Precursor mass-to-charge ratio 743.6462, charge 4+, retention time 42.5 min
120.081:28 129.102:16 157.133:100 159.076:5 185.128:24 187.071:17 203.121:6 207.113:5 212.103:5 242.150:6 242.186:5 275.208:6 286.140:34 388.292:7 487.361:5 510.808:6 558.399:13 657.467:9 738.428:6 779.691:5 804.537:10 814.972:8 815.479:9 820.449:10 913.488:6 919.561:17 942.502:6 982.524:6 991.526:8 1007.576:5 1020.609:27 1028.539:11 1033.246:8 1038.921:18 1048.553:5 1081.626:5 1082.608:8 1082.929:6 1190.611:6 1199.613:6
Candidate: FSDFNEAFAWKPDVIYLLRVQKER
Reliability: 60%
Neutral mass: 2970.556 Da
Peak identities:
mz,ion
120.081,immonium F
207.113,a2+
814.972,y13++
815.479,y6+
1007.576,y16++
Further peaks fit a co-eluting peptide: AIGEVMPNLKGSLNGASFRVPTPTGSLTDFVAVLKK/5 at m/z 743.81, with b2+ 185.128, b3+ 242.150, y2+ 275.208, y3+ 388.292, y4+ 487.361, y5+ 558.399, y6+ 657.467, y7+ 804.537, y8+ 919.561, y9+ 1020.609

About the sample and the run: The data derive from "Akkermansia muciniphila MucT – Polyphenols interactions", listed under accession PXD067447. In terms of species, the sample is from Akkermansia muciniphila ATCC BAA-835. Conditions of this sample: strain: MucT (ATCC BAA-835); material: cells; medium: basal medium; treatment: vehicle control; time: 21 h. Proteins were digested with trypsin. MS/MS on Orbitrap Exploris 480, fragmentation by HCD.